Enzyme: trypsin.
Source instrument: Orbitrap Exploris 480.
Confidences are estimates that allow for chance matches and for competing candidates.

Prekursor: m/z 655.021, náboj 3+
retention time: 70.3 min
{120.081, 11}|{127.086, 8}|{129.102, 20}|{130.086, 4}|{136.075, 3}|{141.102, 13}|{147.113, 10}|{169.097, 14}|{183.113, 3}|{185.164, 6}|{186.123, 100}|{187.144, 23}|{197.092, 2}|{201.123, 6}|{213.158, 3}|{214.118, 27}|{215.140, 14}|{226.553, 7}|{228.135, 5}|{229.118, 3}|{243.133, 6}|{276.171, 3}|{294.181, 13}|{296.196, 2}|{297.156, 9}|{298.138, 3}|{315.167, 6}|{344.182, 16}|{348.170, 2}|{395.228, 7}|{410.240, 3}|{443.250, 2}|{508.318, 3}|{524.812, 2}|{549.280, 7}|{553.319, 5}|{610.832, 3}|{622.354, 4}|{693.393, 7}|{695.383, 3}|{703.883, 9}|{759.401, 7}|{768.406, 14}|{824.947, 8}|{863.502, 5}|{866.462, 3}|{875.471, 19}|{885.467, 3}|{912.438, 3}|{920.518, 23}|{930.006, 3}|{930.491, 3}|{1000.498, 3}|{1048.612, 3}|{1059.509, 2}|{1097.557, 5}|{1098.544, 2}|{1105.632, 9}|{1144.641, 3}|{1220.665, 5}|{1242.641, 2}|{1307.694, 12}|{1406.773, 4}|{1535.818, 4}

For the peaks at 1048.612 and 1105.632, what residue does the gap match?
Gap: 57.020 | Match: glycine (G) | Residue mass: 57.021

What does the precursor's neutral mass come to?
From (m/z − 1.00728) × 3 we get 1962.041 Da.

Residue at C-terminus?
That is lysine (K).

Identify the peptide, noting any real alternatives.
NVTIEVSDGKGGIANLTFK [almost certain]

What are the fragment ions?
- F immonium, 120.081
- y(1)-H2O, 129.102
- y(1)-NH3, 130.086
- y(1), 147.113
- int VT-H2O, 183.113
- a(2), 186.123
- int TI-CO, 187.144
- b(2)-NH3, 197.092
- int VT, 201.123
- b(2), 214.118
- int TI, 215.140
- int NL, 228.135
- int EV, 229.118
- int IE, 243.133
- y(2)-H2O, 276.171
- y(2), 294.181
- b(3)-H2O, 297.156
- b(3)-NH3, 298.138
- b(3), 315.167
- int TIE, 344.182
- y(3), 395.228
- b(4)-H2O, 410.240
- int VTIE, 443.250
- y(4), 508.318
- y(10)^2, 524.812
- y(11)^2, 553.319
- y(12)^2, 610.832
- y(5), 622.354
- y(6), 693.393
- y(14)^2, 703.883
- y(15)-H2O^2, 759.401
- y(15)^2, 768.406
- y(16)^2, 824.947
- y(8), 863.502
- y(17)-H2O^2, 866.462
- y(17)^2, 875.471
- y(9), 920.518
- y(10), 1048.612
- y(11), 1105.632
- y(12), 1220.665
- y(13), 1307.694
- y(14), 1406.773
- y(15), 1535.818